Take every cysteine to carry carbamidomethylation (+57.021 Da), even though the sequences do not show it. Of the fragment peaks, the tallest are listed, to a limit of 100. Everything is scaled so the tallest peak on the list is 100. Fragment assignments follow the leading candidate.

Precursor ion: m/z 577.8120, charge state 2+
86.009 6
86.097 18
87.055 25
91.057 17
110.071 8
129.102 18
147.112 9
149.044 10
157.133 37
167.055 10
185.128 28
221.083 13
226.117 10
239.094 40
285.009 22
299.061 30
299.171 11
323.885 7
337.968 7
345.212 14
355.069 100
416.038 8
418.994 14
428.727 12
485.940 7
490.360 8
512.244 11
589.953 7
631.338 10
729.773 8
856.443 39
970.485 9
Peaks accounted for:
| m/z | ion |
|---|---|
| 147.11 | y1 +K |
| 345.21 | y3 +PT |
| 631.34 | y6 +TGQ |
| 856.44 | y8 +PQ |
| 428.73 | y8²⁺ |
| 970.49 | y9 +N |
| 185.13 | b2 +AL |
| 299.17 | b3 +N |
| 129.10 | y1-H2O |
| 157.13 | a2 |
| 512.24 | int. PQTGQ |
| 86.10 | imm. L/I |
| 87.06 | imm. N |
Candidates:
* ALNPQTGQPTK, 0.99
PTMs: none | Molecular formula: C49H83N15O17 | Explained intensity: 42% | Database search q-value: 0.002 | Neutral mass: 1153.609 Da | Cleavage: one end was not made by the enzyme | Order taken from the database: A1-L2, P4-Q5, T6-Q8, P9-T10

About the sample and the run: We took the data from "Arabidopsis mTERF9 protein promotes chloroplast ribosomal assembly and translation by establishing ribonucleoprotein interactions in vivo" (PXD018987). Sample: Arabidopsis thaliana. The sample was digested using trypsin. Run on Q Exactive.